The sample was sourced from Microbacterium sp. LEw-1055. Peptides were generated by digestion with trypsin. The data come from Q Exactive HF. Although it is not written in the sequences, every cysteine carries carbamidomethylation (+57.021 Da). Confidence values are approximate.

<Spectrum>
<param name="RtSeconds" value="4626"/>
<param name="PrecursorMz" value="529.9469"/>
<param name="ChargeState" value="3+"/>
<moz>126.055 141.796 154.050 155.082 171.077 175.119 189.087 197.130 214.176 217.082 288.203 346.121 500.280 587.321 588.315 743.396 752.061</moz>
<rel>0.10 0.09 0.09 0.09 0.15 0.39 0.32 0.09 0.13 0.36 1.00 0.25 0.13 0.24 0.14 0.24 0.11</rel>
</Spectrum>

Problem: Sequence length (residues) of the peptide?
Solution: 15 residues long.

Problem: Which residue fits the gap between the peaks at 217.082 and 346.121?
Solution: Observed 129.039, residue mass 129.043, matched to glutamate (E).

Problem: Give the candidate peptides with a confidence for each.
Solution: {"SEEILTATGVSPDLR": 0.99}

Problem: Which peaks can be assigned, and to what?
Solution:
175.119	y1 +R
288.203	y2 +L
500.280	y4 +PD
587.321	y5 +S
743.396	y7 +GV
217.082	b2 +SE
346.121	b3 +E
189.087	a2